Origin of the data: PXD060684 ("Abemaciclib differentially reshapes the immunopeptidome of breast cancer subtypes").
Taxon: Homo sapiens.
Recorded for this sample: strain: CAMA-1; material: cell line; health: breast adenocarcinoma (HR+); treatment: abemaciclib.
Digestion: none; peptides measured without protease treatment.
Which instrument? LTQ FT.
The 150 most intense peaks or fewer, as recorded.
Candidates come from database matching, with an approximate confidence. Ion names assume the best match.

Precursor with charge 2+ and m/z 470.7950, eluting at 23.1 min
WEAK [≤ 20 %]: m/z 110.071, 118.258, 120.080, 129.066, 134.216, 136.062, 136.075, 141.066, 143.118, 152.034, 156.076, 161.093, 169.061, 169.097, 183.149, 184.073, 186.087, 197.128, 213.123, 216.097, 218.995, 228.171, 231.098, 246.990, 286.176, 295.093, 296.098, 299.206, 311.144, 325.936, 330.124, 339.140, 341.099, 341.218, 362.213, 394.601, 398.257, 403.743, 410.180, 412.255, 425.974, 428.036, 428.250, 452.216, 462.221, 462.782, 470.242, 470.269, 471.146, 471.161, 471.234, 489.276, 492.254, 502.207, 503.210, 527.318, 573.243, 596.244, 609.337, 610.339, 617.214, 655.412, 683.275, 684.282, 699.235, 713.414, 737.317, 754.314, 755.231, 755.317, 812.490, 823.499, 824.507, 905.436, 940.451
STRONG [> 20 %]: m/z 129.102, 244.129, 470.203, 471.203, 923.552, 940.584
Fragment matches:
y3 +PAV	286.176
y7	713.414
y8 +V	812.490
b2 +KV	228.171
b3 +A	299.206
b6 +KVE	655.412
b8 +PA	823.499
b8 2+	412.255
b8-NH3 2+	403.743
precursor	940.584
b8 isotope	824.507
Peptide matches:
1. KVAKVEPAV - 0.99
Theoretical neutral mass: 939.5753 Da
Intensity explained: 19%
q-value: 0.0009
Protein match: Ribosome-binding protein 1 (RRBP1, Q9P2E9)
Protein's organism: Homo sapiens